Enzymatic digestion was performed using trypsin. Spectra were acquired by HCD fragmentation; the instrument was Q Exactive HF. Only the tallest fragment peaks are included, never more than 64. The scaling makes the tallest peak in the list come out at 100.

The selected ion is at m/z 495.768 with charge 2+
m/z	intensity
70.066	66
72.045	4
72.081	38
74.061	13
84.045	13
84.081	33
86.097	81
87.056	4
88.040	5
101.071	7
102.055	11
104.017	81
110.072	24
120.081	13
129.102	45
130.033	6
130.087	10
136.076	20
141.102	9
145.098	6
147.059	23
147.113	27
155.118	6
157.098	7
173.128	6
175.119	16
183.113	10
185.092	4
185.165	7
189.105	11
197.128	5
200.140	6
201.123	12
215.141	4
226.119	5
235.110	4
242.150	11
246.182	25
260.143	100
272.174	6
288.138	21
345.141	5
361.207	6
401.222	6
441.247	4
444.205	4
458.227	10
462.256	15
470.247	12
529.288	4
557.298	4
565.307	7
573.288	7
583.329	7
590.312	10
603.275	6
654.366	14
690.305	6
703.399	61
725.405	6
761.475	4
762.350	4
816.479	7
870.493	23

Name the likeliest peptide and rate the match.
C[+71.0371]ILQTDVK 99%

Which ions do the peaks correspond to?
mz,ion
72.081,imm V
74.061,imm T
84.045,imm Q-NH3
84.081,imm K-NH3
86.097,imm L/I
88.040,imm D
101.071,imm Q
129.102,y1-H2O
130.087,y1-NH3
147.059,a1
147.113,y1
242.150,internal LQ
246.182,y2
260.143,a2
288.138,b2
345.141,internal QTD
361.207,y3
401.222,b3
444.205,internal QTDV
458.227,internal LQTD
462.256,y4
529.288,b4
573.288,y5-NH3
590.312,y5
703.399,y6
816.479,y7